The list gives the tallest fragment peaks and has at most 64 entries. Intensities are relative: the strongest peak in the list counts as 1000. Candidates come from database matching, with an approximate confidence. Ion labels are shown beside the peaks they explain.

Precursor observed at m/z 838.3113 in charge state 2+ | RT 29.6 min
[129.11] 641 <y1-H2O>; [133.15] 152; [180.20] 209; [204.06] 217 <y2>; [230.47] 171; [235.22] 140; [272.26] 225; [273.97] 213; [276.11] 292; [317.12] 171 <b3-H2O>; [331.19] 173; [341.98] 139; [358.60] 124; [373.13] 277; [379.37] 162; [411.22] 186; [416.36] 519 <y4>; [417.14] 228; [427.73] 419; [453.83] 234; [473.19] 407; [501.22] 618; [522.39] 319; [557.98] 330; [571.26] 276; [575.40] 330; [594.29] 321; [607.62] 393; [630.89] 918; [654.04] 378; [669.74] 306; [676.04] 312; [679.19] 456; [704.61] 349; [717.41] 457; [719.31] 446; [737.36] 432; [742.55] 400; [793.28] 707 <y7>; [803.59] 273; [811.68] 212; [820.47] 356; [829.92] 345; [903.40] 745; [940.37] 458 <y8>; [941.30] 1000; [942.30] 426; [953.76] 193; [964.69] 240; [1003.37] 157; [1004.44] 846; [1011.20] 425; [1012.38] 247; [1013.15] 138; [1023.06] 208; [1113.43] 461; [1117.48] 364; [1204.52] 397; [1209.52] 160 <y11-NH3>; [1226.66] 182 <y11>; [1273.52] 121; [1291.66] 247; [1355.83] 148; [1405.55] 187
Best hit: SSC[Carbamidomethyl]DNTAFGC[Carbamidomethyl]C[Carbamidomethyl]PDGK
Chance of being right: 90%
Alternatives: none found
PTMs: carbamidomethylation on C3, carbamidomethylation on C10 and carbamidomethylation on C11
Theoretical neutral mass: 1674.6072 Da
Mass error: +0.5 ppm
Intensity explained: 14%
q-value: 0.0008
Protein match: Agrin (agrn, A0A8M9PKT2)
Residues: 1100-1114
Measured neutral mass: 1674.608 Da

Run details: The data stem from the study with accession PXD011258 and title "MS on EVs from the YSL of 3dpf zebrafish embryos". The material is from Danio rerio. Conditions of this sample: material: extracellular vesicles. The digest was prepared with trypsin. For these measurements the instrument was LTQ Orbitrap and fragmentation was done by HCD. Fragments were measured at unit resolution, so match them within 0.5 m/z.